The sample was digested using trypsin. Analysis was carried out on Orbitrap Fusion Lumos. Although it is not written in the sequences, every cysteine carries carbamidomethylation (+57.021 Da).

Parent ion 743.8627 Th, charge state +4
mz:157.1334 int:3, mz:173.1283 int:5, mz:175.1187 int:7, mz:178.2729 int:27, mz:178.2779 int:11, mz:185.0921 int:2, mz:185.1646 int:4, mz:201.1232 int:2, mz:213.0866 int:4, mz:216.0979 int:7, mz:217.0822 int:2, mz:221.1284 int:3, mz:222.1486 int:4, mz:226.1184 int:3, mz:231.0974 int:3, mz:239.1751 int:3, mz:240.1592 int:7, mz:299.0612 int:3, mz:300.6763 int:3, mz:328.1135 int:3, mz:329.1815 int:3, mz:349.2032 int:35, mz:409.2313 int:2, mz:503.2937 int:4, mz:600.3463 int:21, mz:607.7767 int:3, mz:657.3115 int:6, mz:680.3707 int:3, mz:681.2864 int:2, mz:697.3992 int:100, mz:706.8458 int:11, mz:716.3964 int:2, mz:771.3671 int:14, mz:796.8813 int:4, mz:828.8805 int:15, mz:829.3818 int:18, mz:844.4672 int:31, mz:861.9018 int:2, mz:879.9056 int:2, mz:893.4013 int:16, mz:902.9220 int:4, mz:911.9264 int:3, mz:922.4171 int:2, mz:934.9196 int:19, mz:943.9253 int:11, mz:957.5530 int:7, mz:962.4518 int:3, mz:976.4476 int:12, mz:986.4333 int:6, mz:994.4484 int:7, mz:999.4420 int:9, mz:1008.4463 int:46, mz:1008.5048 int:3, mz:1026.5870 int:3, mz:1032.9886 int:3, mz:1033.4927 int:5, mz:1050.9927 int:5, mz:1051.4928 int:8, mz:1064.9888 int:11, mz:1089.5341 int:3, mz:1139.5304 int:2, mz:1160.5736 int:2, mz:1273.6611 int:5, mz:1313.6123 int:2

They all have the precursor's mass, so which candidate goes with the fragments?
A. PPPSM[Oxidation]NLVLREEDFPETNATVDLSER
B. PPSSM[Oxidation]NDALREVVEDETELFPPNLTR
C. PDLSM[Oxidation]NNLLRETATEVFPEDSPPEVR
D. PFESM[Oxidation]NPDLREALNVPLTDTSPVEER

Option: B; peptide: PPSSM[Oxidation]NDALREVVEDETELFPPNLTR. Matching b and y ions: 2 for A, 18 for B, 2 for C and 3 for D.

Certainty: probable
Labelled peaks: y6 697.3992; b18 2+ 1008.4463; y6 2+ 349.2032; y7 844.4672; y5 600.3463; b17-H2O 2+ 934.9196; b15 2+ M+1 829.3818; b16 2+ 893.4013; b15 2+ 828.8805; b14 2+ 771.3671; b19 2+ 1064.9888; b13 2+ 706.8458; b17 2+ 943.9253; b18-H2O 2+ 999.4420; y1 175.1187; y8 957.5530; b12 2+ 657.3115; ET-H2O internal 213.0866; y4 503.2937; y5 2+ 300.6763; ET internal 231.0974; b11 2+ 607.7767; y6-NH3 680.3707; NLT internal 329.1815; PS internal 185.0921; b12 1313.6123; b7-CH4SO 681.2864